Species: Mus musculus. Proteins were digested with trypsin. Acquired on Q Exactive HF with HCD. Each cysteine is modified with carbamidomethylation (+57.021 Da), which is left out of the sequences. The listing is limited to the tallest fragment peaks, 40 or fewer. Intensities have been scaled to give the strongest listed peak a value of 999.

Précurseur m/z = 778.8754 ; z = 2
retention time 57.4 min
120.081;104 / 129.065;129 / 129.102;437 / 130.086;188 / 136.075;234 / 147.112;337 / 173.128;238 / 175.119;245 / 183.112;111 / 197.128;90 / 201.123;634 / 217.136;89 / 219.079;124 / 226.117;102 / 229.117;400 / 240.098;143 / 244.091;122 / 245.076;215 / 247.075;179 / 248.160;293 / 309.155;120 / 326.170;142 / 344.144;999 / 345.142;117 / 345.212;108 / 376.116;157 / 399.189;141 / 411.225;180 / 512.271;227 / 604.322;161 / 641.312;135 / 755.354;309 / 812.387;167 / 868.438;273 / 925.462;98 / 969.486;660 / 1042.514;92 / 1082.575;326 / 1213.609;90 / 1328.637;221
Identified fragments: 147.112 = y1, 248.160 = y2, 411.225 = y3, 512.271 = y4, 641.312 = y5, 755.354 = y6, 868.438 = y7, 969.486 = y8, 1082.575 = y9, 1213.609 = y10, 1328.637 = y11, 229.117 = b2, 344.144 = b3, 129.102 = y1-H2O, 130.086 = y1-NH3, 201.123 = a2, 219.079 = DM-CO internal, 244.091 = NE internal, 245.076 = ED internal, 247.075 = DM internal, 345.142 = NET internal, 376.116 = EDM internal, 136.075 = immonium Y
Candidates:
1) VEDMLTLNETYTK	99%
Monoisotopic mass: 1555.7440 Da
Error: -5.0 ppm
Bond coverage: 11 of 12
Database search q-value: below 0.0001
From protein: Dynein axonemal heavy chain 8 (Dnah8, Q91XQ0)
Residues the ladder does not order: V1-E2